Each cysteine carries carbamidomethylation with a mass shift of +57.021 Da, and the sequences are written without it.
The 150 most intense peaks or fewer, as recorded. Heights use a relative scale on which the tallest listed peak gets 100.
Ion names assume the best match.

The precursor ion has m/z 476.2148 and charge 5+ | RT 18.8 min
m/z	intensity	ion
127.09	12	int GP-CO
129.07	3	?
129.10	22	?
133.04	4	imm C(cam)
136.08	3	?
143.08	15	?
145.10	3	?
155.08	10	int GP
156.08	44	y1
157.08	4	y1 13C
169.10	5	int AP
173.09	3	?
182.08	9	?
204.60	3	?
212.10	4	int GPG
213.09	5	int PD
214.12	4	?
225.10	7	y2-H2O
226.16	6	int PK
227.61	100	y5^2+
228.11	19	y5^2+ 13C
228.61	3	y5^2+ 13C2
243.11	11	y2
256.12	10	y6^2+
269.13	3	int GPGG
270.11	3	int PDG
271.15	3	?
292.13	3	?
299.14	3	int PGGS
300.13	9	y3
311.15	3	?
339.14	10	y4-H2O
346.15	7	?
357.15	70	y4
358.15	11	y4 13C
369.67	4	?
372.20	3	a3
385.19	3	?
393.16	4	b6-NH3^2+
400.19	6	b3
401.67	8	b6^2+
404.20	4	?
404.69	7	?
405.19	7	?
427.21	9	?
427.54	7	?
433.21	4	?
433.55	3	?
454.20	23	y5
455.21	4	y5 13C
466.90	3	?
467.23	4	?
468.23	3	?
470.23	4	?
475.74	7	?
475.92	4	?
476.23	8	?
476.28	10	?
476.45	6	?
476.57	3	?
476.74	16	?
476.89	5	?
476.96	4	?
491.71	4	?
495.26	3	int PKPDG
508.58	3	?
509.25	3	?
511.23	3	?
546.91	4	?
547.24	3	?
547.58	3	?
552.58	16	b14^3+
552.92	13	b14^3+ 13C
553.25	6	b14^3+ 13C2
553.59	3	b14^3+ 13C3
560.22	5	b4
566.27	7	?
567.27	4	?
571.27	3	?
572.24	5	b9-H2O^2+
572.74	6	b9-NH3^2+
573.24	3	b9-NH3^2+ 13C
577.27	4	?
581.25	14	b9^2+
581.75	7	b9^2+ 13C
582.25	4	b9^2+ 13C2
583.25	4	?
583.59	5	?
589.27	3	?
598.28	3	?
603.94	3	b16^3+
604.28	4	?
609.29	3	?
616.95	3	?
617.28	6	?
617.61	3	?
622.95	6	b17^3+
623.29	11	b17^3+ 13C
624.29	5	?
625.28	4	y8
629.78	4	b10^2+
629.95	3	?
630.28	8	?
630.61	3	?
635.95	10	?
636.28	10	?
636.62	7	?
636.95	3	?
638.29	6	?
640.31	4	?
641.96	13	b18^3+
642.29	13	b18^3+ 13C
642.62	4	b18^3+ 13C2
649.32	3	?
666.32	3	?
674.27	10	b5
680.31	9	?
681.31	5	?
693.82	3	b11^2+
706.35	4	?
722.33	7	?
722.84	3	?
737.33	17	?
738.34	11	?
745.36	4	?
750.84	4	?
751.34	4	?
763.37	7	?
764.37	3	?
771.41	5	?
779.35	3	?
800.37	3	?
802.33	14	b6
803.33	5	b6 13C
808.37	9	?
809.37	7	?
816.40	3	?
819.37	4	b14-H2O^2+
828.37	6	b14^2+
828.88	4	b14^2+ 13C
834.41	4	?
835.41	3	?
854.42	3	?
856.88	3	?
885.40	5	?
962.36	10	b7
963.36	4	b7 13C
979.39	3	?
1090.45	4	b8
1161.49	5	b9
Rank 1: RNECNQCKAPKPDGPGGGPGGSH (very strong)
PTMs: only the fixed ones; Calculated mass: 2376.0448 Da; Share of listed intensity explained: 56%; Bonds covered: 18 of 22; Precursor neutral mass: 2376.038 Da; Termini: one end was not made by the enzyme; Order not fixed by the main ion series: R1-E3, P12-G14

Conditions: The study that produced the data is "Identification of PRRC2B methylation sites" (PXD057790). This one is from Homo sapiens. Sample details: strain: HEK 293T; extract: chymotrypsin digest. The enzyme used for digestion was chymotrypsin. Spectra were acquired by HCD fragmentation; the instrument was Q Exactive.